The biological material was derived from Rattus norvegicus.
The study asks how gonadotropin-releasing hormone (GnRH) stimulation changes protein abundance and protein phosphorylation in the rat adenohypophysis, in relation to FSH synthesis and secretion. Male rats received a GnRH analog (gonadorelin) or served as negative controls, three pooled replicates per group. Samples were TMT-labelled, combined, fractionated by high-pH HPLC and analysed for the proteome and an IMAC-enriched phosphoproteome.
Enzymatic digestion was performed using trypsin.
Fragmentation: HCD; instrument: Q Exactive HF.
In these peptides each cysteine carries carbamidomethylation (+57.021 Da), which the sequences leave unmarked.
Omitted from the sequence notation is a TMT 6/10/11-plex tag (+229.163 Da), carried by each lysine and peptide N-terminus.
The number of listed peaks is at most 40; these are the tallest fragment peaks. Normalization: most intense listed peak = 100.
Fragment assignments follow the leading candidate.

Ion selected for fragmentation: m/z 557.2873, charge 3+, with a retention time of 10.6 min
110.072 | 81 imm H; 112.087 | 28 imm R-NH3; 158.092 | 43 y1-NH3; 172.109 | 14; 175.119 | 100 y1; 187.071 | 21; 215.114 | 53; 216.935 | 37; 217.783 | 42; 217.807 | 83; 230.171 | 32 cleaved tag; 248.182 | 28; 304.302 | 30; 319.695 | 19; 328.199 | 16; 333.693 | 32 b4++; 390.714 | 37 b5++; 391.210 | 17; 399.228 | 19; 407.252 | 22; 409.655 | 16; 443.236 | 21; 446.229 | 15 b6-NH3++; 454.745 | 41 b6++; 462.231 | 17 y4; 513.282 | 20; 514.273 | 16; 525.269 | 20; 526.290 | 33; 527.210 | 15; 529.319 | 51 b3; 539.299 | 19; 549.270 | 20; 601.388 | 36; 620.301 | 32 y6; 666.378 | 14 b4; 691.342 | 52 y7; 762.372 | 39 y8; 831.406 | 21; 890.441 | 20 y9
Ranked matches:
  ELGHNQAASASAQ(deam)R (95%)
Molecular formula: C65[13C]4H113N22[15N]O25
Theoretical neutral mass: 1668.8383 Da
Precursor mass error: +1.1 ppm
Matched intensity: 50%
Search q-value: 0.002
Species: Rattus norvegicus
Neutral mass: 1668.840 Da
Order not shown by the fragments: E1-G3, S9-A10, S11-Q13